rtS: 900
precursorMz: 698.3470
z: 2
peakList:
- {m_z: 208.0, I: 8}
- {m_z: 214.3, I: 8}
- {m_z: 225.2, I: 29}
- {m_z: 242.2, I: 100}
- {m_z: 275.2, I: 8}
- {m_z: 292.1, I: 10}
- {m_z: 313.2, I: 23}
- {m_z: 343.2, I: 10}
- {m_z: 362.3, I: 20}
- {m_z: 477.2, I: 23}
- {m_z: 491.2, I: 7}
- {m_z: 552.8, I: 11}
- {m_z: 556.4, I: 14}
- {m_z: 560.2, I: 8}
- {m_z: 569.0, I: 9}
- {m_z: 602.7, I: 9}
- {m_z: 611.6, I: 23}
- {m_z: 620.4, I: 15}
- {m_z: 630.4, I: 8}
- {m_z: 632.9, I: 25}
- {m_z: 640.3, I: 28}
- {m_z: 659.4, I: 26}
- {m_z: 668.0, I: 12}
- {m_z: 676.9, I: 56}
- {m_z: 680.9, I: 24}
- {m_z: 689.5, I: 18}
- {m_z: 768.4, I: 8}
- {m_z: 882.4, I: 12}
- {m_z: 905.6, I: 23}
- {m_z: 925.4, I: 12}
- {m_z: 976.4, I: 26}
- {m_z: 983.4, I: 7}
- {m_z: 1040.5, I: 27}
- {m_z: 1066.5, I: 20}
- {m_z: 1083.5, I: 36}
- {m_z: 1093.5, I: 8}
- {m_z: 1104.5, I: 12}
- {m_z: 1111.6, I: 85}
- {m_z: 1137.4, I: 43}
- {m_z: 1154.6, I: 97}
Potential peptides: no reliable match
Observed mass: 1394.679 Da

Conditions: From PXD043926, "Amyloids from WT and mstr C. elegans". Species: Caenorhabditis elegans. The sample: strain: N2; genotype: wild type; material: whole worms; time: young adult; extract: amyloid enrichment (water-recovered, NaCl-precipitated insoluble fraction). The sample was digested using trypsin. Fragmentation was carried out by HCD, with Orbitrap Fusion Lumos as the instrument. Fragment m/z values are accurate only to about 0.5.